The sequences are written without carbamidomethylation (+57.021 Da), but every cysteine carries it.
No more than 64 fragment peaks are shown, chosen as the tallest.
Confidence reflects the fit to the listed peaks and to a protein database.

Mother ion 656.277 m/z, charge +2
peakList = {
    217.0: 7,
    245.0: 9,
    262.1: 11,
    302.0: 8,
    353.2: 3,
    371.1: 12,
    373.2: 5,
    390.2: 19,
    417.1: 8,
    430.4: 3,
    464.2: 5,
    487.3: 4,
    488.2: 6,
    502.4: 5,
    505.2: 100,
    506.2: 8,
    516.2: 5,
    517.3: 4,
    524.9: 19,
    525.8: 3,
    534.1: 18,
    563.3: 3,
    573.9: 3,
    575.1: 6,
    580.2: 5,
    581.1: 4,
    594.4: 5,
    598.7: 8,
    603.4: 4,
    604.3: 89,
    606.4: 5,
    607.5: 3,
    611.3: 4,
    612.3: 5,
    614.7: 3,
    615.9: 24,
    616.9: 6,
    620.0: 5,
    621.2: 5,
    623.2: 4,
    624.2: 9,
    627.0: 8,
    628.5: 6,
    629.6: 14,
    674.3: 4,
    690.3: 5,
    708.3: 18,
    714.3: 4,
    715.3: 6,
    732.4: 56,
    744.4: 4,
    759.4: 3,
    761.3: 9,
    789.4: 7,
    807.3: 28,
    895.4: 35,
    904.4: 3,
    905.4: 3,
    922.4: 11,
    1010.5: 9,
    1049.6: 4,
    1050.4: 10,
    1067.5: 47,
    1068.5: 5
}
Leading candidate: DEGS[+27.9949]YQVDQSR 90%
Modified residues: formylation on S4
Calculated mass: 1310.5375 Da
Matched intensity: 72%
Bond coverage: 9 of 10
Precursor neutral mass: 1310.539 Da
Identified fragments: {"217.0": "a2+", "245.0": "b2+", "262.1": "y2+", "302.0": "b3+", "373.2": "y3-NH3+", "390.2": "y3+", "417.1": "b4+", "487.3": "y4-H2O+", "488.2": "y4-NH3+", "505.2": "y4+", "506.2": "y4+ 13C", "534.1": "y9++", "580.2": "b5+", "598.7": "y10++", "604.3": "y5+", "690.3": "b6-H2O+", "708.3": "b6+", "714.3": "y6-H2O+", "715.3": "y6-NH3+", "732.4": "y6+", "789.4": "b7-H2O+", "807.3": "b7+", "895.4": "y7+", "904.4": "b8-H2O+", "922.4": "b8+", "1010.5": "y8+", "1049.6": "y9-H2O+", "1050.4": "b9+", "1067.5": "y9+", "1068.5": "y9+ 13C"}

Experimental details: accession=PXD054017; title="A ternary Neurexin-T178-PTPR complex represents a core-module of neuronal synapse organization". Organisms in this study: Mus musculus and Rattus norvegicus. Sample conditions: material: brain membrane fraction; treatment: affinity purification with anti-NRX1-3; method: Orbitrap Elite, CID top10. The proteins were cleaved with trypsin. Method used for fragmentation: CID. Fragments were measured at unit resolution, so match them within 0.5 m/z.